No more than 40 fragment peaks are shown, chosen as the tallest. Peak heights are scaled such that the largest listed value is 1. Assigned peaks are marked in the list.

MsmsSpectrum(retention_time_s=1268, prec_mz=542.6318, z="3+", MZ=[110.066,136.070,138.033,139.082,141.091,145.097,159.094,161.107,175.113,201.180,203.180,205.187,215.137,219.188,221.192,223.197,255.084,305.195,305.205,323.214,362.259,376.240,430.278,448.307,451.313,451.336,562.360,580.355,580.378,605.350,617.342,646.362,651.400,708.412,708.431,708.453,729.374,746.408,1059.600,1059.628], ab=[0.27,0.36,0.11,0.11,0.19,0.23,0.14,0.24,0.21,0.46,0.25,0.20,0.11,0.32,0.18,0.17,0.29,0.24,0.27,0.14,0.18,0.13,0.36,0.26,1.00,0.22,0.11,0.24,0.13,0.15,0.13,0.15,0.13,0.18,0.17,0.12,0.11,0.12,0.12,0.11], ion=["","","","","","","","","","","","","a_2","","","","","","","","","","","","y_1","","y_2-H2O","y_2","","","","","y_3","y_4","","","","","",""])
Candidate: LEGDGSVLFGAEK(+304.21) - likely, 80%

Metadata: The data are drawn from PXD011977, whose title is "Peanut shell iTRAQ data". The sample was prepared from Arachis hypogaea. The sample: run type: fraction series; material: shell; extract: high-pH reversed-phase peptide fraction; itraq channels: mixed treatment conditions. Digestion was done with trypsin. Spectra were acquired on TripleTOF 5600.